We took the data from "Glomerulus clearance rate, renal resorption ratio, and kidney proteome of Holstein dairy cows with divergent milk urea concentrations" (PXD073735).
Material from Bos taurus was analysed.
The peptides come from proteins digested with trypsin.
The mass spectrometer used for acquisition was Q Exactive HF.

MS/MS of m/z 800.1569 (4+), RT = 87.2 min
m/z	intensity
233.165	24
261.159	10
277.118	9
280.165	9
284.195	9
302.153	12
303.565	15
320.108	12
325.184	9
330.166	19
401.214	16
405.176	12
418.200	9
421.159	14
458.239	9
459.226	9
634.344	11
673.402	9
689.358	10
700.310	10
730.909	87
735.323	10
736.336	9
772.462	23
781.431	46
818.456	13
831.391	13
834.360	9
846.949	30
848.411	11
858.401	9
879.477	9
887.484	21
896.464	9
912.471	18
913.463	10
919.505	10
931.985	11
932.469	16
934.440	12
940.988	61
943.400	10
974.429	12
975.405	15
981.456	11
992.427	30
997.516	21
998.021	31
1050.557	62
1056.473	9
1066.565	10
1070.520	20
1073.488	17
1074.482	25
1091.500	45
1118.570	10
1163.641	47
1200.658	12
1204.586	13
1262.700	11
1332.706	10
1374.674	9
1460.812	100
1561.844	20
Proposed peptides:
* SELSGNFEQVILGMMTPTVLYDVQELRK (probable)
Formula: C141H229N35O45S2
Calculated monoisotopic mass: 3196.6148 Da
Precursor error: -5.1 ppm
Share of listed intensity explained: 72%
Cleavages seen: 16 of 27
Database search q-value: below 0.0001
From protein: Annexin A4 (ANXA4, P13214)
Taxon: Bos taurus
Neutral mass: 3196.598 Da
Labelled peaks: y5 at 673.402, y6 at 772.462, y7 at 887.484, y8 at 1050.557, y9 at 1163.641, y10 at 1262.700, y12 at 1460.812, y12²⁺ at 730.909, y13 at 1561.844, y13²⁺ at 781.431, y14²⁺ at 846.949, y15²⁺ at 912.471, y16²⁺ at 940.988, y17²⁺ at 997.516, b3 at 330.166, b7 at 735.323, b9 at 992.427, b10 at 1091.500, b11 at 1204.586, b13 at 1374.674, y16-H2O²⁺ at 931.985, y16-NH3²⁺ at 932.469, b9-H2O at 974.429, b9-NH3 at 975.405, b10-H2O at 1073.488, b10-NH3 at 1074.482, FE internal at 277.118, ILG internal at 284.195, LGM internal at 302.153, GMM internal at 320.108, FEQ internal at 405.176, GMMT internal at 421.159, y17²⁺ isotope at 998.021